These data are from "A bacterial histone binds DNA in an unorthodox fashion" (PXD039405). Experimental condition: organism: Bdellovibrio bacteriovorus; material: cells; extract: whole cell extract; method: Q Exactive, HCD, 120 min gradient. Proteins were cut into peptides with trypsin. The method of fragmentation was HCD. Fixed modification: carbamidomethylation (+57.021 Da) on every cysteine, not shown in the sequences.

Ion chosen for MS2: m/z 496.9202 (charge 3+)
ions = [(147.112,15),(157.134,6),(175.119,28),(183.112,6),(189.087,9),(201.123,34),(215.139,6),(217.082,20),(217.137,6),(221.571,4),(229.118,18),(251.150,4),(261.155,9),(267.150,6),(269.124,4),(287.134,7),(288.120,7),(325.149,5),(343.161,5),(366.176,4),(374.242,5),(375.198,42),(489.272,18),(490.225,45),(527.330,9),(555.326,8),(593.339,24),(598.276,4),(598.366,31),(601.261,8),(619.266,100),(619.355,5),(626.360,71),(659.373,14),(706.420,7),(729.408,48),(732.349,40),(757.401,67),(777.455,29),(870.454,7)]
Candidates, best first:
#1 DRIGLAMIEDAER: confident
Modifications: none; Elemental formula: C61H105N19O22S; Monoisotopic mass: 1487.7402 Da; Precursor error: -1.0 ppm; Matched intensity: 64%; Bond coverage: 7 of 12; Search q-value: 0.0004; Neutral mass: 1487.739 Da
Fragment ions: {"175.119": "y1", "287.134": "y2-NH3", "375.198": "y3", "490.225": "y4", "527.330": "a5", "555.326": "b5", "598.366": "a6", "601.261": "y5-H2O", "619.266": "y5", "626.360": "b6", "729.408": "a7", "732.349": "y6", "757.401": "b7"}